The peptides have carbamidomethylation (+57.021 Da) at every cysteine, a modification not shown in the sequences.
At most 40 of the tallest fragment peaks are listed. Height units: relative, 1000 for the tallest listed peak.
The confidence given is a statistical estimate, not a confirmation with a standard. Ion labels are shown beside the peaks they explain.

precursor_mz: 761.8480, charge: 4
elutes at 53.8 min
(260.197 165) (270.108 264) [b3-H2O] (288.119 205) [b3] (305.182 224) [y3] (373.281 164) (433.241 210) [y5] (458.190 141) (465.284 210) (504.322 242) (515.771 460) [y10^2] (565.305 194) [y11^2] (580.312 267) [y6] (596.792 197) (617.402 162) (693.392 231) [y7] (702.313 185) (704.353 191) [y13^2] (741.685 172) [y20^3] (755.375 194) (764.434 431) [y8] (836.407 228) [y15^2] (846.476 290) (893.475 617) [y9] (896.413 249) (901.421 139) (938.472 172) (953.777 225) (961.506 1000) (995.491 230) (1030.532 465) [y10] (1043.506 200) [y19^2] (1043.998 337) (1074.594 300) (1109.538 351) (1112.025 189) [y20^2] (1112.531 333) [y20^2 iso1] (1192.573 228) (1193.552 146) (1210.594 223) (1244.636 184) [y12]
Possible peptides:
* ADTANYWHGDLEYTYDVHEALFGASAK [0.99]
Modified residues: none | Formula: C138H190N34O45 | Precursor error: +0.2 ppm | Matched intensity: 48% | Cleavages seen: 14 of 26 | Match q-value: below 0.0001 | Protein: NADP-dependent oxidoreductase domain-containing protein (FUG_LOCUS35082, A0A2H3FKB5) | Protein's organism: Gibberella zeae | Order taken from the database: A1-T3, A4-W7, G9-E12, Y13-T14, G23-A24, S25-K27

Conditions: Origin (species): Fusarium graminearum. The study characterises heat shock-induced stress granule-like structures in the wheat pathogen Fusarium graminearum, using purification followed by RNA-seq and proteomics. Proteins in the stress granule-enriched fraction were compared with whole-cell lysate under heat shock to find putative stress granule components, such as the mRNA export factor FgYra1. The sample: extract: stress granule-enriched fraction. Protease: trypsin. Measurements were performed with Q Exactive as the instrument.